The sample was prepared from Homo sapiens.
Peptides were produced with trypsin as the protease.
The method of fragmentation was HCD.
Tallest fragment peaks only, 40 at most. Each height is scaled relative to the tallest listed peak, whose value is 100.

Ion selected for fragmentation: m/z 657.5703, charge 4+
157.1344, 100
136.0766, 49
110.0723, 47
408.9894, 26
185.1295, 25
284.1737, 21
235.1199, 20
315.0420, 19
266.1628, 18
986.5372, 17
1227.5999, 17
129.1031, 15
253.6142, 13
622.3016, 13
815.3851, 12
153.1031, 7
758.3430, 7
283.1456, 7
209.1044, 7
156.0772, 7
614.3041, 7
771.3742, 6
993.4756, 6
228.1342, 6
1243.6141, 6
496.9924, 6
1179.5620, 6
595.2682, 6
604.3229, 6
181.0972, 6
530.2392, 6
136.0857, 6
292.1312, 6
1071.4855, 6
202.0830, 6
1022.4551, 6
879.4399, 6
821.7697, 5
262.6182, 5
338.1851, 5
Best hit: ALPM(ox)AHSAYQSNLPHNYTMTVHK (probable)
Modified residues: oxidation on M4
Elemental formula: C115H175N33O34S2
Theoretical neutral mass: 2626.2421 Da
Precursor error: +3.8 ppm
Protein's organism: Homo sapiens
Order not fixed by the main ion series: A1-L2, P3-Q10, S11-L13, P14-H15, Y17-V21, H22-K23
Ion assignments: 284.1737 = y2+; 879.4399 = y7+; 993.4756 = y8+; 1227.5999 = y10+; 614.3041 = y10++; 771.3742 = y13++; 185.1295 = b2+; 129.1031 = y1-H2O+; 266.1628 = y2-H2O+; 157.1344 = a2+; 202.0830 = SN internal; 209.1044 = AH internal; 228.1342 = NL internal; 235.1199 = PH internal; 292.1312 = YQ internal; 338.1851 = TVH internal; 110.0723 = imm H; 136.0766 = imm Y